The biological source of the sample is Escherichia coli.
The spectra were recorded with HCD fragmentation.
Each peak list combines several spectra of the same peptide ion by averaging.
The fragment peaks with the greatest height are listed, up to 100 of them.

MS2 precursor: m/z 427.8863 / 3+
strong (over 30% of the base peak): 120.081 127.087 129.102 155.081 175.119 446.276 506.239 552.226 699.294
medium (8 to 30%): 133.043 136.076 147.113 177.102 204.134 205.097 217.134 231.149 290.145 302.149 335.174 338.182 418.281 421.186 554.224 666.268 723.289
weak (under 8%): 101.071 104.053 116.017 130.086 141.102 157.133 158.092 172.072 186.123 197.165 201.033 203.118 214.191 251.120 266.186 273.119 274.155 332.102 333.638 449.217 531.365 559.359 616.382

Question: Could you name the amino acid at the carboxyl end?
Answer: The residue is lysine (K).

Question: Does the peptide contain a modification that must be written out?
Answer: Yes: carbamidomethylation on C7.

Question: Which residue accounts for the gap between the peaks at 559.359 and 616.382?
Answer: The gap equals 57.023 and corresponds to glycine (G), which has a residue mass of 57.021.

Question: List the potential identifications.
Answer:
1) KIGFIGC[Carbamidomethyl]GNMGK, very high

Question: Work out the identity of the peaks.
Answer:
y1: 147.113
y2: 204.134
y3: 335.174
y4: 449.217
y5: 506.239
y6: 666.268
y6(2+): 333.638
y7: 723.289
b4: 446.276
b5: 559.359
b6: 616.382
y1-H2O: 129.102
y1-NH3: 130.086
y2-H2O: 186.123
b3-H2O(2+): 141.102
a2: 214.191
a4: 418.281
a5: 531.365
internal C[Carbamidomethyl]GN: 332.102
imm. M: 104.053
imm. F: 120.081
imm. C(cam): 133.043

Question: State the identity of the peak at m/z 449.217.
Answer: m/z 449.217 is y4: the last 4 residues (NMGK), charge 1+.